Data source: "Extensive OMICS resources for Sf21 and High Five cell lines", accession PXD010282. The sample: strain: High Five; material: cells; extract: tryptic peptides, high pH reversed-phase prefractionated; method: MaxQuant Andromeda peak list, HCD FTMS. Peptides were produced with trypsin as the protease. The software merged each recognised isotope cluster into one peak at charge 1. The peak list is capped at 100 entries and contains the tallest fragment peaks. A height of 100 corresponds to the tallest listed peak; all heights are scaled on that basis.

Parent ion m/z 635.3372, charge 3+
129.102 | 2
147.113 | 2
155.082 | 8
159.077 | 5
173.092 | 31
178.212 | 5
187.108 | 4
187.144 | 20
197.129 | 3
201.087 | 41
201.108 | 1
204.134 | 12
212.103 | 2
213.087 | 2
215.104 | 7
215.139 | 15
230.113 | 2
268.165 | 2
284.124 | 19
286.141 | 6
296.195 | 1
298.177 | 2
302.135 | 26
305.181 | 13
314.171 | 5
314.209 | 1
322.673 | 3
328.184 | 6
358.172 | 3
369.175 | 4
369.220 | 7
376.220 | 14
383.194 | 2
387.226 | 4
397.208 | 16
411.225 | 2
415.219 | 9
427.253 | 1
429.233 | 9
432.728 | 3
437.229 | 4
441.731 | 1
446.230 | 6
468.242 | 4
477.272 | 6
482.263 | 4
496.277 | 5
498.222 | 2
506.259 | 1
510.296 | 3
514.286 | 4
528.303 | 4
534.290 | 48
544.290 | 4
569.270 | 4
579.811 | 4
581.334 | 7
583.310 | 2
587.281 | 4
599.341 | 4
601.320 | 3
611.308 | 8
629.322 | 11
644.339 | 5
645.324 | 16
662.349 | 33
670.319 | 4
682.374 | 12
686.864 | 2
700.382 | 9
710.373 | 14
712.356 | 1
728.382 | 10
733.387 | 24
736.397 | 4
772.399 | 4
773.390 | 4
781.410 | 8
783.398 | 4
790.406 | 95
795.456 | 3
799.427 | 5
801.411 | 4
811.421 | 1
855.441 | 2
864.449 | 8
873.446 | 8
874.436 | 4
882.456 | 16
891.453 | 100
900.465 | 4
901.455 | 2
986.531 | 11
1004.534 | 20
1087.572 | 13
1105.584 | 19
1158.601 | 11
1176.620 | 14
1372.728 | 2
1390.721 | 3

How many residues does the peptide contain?
The peptide is 20 residues long.

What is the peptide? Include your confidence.
AETIVDVATLTGAQGTATGK
Probability: 0.99

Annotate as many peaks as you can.
mz,ion
147.11,y_1
204.13,y_2
305.18,y_3
376.22,y_4
477.27,y_5
534.29,y_6
662.35,y_7
733.39,y_8
790.41,y_9
891.45,y_10
446.23,y_10²⁺
1004.53,y_11
1105.58,y_12
1176.62,y_13
1390.72,y_15
201.09,b_2
302.14,b_3
415.22,b_4
514.29,b_5
629.32,b_6
728.38,b_7
799.43,b_8
900.47,b_9
129.10,y_1-H2O
187.11,y_2-NH3
644.34,y_7-H2O
645.32,y_7-NH3
322.67,y_7-H2O²⁺
772.40,y_9-H2O
773.39,y_9-NH3
873.45,y_10-H2O
874.44,y_10-NH3
437.23,y_10-H2O²⁺
986.53,y_11-H2O
1087.57,y_12-H2O
544.29,y_12-H2O²⁺
1158.60,y_13-H2O
579.81,y_13-H2O²⁺
686.86,y_15-H2O²⁺
736.40,y_16-H2O²⁺
284.12,b_3-H2O
397.21,b_4-H2O
496.28,b_5-H2O
611.31,b_6-H2O
710.37,b_7-H2O
781.41,b_8-H2O
882.46,b_9-H2O
173.09,a_2
387.23,a_4
601.32,a_6
159.08,TG internal
187.14,TI-CO internal
197.13,TI-H2O internal
212.10,TGA-H2O internal
215.10,VD internal
215.14,TI internal
230.11,TGA internal
286.14,DVA internal
296.20,TIV-H2O internal
314.17,VDV internal
314.21,TIV internal
358.17,TGAQ internal
427.25,IVDV internal
429.23,TIVD internal